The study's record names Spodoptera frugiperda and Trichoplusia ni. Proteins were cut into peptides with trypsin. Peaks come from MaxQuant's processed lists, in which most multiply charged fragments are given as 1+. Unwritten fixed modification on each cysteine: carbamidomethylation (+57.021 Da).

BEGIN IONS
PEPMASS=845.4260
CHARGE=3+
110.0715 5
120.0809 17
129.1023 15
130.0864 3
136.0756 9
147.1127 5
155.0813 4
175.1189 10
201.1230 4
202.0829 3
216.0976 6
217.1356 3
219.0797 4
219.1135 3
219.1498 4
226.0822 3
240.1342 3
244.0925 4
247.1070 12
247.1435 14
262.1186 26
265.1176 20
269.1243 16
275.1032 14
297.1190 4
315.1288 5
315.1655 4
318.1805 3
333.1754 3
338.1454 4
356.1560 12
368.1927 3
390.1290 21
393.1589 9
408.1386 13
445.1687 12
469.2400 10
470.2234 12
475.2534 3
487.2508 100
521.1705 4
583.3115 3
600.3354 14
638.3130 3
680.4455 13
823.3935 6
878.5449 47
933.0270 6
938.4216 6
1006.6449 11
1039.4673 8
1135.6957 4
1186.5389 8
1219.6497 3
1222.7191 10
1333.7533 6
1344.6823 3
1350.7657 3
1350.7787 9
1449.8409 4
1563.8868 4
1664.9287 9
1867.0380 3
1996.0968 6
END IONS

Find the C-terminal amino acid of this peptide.
Arginine, R.

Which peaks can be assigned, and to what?
175.1189: y1, 680.4455: y6, 878.5449: y8, 1006.6449: y9, 1135.6957: y10, 1222.7191: y11, 1350.7787: y12, 1449.8409: y13, 1563.8868: y14, 1664.9287: y15, 933.0270: y17²⁺, 1996.0968: y18, 408.1386: b3, 1333.7533: y12-NH3, 275.1032: b2-H2O, 390.1290: b3-H2O, 521.1705: b4-H2O, 265.1176: a2, 315.1655: int. TNV, 136.0756: Y immonium

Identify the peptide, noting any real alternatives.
{"EYDMMSLTNVQSEKPTPPVVIR": "99%"}

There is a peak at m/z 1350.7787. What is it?
What appears at m/z 1350.7787 is y12, namely the last 12 residues (QSEKPTPPVVIR), charge 1+.